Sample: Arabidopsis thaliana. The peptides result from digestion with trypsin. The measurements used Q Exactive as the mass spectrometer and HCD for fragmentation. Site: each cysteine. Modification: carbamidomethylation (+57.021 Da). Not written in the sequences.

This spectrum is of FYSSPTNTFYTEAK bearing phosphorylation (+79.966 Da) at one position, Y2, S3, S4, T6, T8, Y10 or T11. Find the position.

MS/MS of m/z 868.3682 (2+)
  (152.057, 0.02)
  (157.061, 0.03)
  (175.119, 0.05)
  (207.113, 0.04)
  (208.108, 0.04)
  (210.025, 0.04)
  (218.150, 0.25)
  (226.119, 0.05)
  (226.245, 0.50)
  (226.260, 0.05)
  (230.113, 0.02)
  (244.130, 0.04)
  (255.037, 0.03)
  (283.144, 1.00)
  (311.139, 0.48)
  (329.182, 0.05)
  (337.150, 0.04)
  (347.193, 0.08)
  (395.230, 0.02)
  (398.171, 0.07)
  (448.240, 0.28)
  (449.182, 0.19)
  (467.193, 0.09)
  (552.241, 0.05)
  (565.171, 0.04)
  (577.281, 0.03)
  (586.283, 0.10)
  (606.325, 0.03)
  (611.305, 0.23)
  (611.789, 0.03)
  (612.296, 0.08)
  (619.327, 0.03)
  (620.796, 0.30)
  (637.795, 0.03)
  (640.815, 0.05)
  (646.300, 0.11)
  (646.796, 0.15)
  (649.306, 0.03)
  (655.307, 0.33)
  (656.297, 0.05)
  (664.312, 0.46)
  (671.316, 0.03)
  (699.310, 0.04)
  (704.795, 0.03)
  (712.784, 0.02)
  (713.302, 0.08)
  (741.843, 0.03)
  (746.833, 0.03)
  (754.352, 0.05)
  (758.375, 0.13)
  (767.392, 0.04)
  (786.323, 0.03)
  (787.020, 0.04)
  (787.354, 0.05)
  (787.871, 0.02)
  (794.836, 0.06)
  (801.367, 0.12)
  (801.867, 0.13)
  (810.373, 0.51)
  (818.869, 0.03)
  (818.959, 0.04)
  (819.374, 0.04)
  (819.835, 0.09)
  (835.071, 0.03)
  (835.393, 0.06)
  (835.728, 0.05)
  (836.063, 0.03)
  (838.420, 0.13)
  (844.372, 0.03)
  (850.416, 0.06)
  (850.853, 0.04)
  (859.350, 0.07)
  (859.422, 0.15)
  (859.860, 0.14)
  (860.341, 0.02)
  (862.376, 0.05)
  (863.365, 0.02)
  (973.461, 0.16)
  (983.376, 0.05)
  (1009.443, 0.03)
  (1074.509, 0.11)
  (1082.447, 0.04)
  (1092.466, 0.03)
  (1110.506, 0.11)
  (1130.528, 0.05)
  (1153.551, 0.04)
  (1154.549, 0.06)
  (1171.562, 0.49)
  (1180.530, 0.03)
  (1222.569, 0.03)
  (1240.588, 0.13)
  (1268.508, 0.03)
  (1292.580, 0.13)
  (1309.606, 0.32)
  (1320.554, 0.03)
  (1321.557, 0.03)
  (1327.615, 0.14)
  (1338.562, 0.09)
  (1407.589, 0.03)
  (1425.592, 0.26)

When tested against b3+ at 398.171 and y11+ at 1338.562, the placement at S4 holds and the placement at S3 does not. Ion evidence (b2+ at 311.139, y11+ at 1338.562 and y12+ at 1425.592) fits S4, not Y2. Fits S4, not T6: y10++ at 586.283, y9+ at 1074.509 and y10+ at 1171.562. The modification is located at S4, i.e. FYSS(ph)PTNTFYTEAK.

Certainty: 99%
Peaks accounted for:
283.144,a2+
1171.562,y10+
311.139,b2+
664.312,y12-H3PO4++
620.796,y11-H3PO4++
448.240,y4+
1425.592,y12+
218.150,y2+
611.305,y5+
973.461,y8+
859.422,y7+
859.860,parent-NH3++
1327.615,y12-H3PO4+
758.375,y6+
1240.588,y11-H3PO4+
1074.509,y9+
586.283,y10++
467.193,b4-H3PO4+
1338.562,y11+
713.302,y12++
347.193,y3+
398.171,b3+
1154.549,y10-NH3+
794.836,y13++
329.182,y3-H2O+
819.374,parent-H3PO4++
1153.551,y10-H2O+
565.171,b4+
577.281,y10-H2O++
786.323,y13-NH3++
255.037,int(SS(ph))
1407.589,y12-H2O+
1321.557,y11-H2O+ 13C
704.795,y12-NH3++
1320.554,y11-H2O+